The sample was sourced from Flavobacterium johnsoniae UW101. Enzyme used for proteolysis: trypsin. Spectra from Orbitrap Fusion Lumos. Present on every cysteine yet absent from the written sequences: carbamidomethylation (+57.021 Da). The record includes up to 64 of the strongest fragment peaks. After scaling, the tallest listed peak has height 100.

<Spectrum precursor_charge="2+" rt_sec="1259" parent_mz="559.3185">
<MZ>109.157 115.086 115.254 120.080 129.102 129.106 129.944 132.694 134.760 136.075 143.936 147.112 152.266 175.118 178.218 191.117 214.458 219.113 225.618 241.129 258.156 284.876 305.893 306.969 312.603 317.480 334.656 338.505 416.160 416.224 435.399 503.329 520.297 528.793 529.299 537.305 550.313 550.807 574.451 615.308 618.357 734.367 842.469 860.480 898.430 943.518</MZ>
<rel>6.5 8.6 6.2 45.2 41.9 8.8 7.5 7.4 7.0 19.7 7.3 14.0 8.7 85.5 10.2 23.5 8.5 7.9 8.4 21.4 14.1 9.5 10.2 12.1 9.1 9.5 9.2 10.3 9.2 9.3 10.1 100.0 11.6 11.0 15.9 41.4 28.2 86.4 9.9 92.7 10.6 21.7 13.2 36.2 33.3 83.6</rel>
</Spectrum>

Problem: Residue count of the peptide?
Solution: A total of 9 residues.

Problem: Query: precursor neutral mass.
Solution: 1116.622 Da, obtained as 2 × (m/z − 1.00728).

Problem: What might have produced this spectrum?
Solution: TREIDLSKR (95%)

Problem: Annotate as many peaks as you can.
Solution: y(4) (503.329), b(5) (615.308), precursor-17^2+ (550.807), y(1) (175.118), b(8) (943.518), y(7) (860.480), precursor-18^2+ (550.313), b(2)-17 (241.129), b(2) (258.156), y(7)-18 (842.469), y(5) (618.357)

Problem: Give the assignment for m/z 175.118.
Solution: Peak m/z 175.118 -> y(1): the last residue (R), charge 1+.

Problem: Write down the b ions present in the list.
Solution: b2, b5 and b8.

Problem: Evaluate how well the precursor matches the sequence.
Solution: theoretical_mz=559.3198; error=-2.4 ppm.